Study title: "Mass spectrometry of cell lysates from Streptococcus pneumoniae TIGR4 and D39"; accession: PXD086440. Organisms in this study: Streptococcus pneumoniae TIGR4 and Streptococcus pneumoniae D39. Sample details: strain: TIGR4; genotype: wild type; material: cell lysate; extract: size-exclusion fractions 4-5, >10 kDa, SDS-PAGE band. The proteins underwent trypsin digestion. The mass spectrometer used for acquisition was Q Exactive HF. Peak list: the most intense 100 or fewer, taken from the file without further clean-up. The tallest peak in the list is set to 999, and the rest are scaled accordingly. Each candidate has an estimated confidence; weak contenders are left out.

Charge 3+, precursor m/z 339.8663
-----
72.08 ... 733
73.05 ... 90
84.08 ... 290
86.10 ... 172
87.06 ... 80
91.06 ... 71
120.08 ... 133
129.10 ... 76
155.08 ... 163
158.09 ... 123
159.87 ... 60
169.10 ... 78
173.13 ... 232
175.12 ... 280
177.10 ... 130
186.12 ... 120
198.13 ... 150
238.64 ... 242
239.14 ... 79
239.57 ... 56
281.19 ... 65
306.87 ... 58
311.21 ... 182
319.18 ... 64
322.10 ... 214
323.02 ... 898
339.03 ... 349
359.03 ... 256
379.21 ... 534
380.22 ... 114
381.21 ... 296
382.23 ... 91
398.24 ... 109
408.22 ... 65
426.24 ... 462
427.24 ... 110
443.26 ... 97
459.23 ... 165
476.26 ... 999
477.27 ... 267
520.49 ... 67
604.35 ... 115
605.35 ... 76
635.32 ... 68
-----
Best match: KSLNVPGFR 99%
Molecular formula: C46H76N14O12; Explained intensity: 58%; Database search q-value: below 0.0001; From protein: Trigger factor (tig, Q04M73); Neutral mass: 1016.577 Da; Order not shown by the fragments: K1-N4, G7-F8
Peak labels: 72.08 imm V, 84.08 imm K-NH3, 86.10 imm L/I, 87.06 imm N, 120.08 imm F, 155.08 int. PG, 158.09 y_1-NH3, 175.12 y_1, 198.13 b_2-H2O, 238.64 y_4(2+), 239.14 y_4(2+) M+1, 311.21 b_3-H2O, 379.21 y_3, 426.24 b_4-NH3, 427.24 b_4-NH3 M+1, 443.26 b_4, 459.23 y_4-NH3, 476.26 y_4, 477.27 y_4 M+1